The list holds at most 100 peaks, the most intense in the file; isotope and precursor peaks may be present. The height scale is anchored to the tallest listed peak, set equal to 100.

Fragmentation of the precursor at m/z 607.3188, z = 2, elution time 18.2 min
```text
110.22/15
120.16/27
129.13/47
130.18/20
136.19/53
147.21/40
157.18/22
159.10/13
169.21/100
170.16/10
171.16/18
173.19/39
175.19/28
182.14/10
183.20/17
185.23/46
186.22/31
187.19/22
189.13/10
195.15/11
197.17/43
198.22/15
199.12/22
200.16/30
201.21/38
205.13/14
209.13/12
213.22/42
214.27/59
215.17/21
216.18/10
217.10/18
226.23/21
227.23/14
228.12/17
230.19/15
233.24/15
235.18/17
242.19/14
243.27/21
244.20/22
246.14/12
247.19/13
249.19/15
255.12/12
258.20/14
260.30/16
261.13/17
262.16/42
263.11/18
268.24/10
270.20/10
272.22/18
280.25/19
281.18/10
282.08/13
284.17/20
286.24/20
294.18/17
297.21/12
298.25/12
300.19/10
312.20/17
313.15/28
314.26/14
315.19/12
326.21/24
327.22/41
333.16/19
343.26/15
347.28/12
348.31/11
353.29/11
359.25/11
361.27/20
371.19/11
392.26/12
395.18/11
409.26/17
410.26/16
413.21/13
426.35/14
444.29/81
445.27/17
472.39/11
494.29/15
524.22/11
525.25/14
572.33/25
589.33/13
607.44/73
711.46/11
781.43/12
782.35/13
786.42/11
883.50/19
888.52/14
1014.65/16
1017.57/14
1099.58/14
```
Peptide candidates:
* PVESIEDPSIK (prob. 0.98)
PTMs: none | Matched intensity: 22% | Cleavages seen: 7 of 10 | Species: Apis mellifera | Observed mass: 1212.623 Da
Assigned peaks:
147.21	y1
260.30	y2
347.28	y3
444.29	y4
888.52	y8
1017.57	y9
197.17	b2
326.21	b3
413.21	b4
129.13	y1-H2O
242.19	y2-H2O
426.35	y4-H2O
395.18	b4-H2O
169.21	a2
298.25	a3
445.27	y4 M+1

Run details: Species: Apis mellifera. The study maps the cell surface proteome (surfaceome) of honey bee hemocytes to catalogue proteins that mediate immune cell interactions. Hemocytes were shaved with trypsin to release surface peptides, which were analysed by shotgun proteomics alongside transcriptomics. The protein sample was treated with trypsin for digestion. The fragmentation method was HCD, and the measurements were made on Orbitrap Exploris 240. Fragment masses are of low resolution, good to about 0.5 m/z.